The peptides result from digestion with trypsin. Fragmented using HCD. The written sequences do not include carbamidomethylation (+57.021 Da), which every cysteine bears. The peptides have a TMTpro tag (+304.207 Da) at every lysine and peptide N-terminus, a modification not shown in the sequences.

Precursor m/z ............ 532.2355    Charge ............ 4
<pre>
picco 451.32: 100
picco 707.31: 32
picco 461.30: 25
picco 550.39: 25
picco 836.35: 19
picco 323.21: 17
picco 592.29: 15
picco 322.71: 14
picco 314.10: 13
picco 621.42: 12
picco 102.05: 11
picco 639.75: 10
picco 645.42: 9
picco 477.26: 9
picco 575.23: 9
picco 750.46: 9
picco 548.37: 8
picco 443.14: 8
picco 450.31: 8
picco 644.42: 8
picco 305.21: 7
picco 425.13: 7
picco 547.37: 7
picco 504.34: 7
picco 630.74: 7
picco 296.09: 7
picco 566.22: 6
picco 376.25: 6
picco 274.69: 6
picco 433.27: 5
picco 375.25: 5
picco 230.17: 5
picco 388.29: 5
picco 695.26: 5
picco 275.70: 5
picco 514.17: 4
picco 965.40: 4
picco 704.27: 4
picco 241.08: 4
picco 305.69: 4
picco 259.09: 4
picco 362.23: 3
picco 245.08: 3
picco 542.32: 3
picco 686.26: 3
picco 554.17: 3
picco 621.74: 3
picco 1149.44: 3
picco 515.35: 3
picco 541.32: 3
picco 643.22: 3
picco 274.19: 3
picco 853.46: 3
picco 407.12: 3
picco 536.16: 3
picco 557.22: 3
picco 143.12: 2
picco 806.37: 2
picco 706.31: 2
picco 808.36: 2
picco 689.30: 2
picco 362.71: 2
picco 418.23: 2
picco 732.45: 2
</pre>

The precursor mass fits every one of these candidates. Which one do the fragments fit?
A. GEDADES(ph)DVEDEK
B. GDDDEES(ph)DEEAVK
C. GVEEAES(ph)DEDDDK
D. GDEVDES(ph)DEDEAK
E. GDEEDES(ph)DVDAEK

Candidate B, GDDDEES(ph)DEEAVK.

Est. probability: 99%
Matched peaks:
ion	m/z
y1 +K	451.32
y2 +V	550.39
y2(2+)	275.70
y3 +A	621.42
y4 +E	750.46
b1 +G	362.23
b2 +D	477.26
b3 +D	592.29
b4 +D	707.31
b5 +E	836.35
b6 +E	965.40
y4-H2O	732.45
b4-H2O	689.30
b8-H3PO4	1149.44
a5	808.36
int EE-H2O	241.08
int DE	245.08
int EE	259.09
immonium E	102.05
tag ion	305.21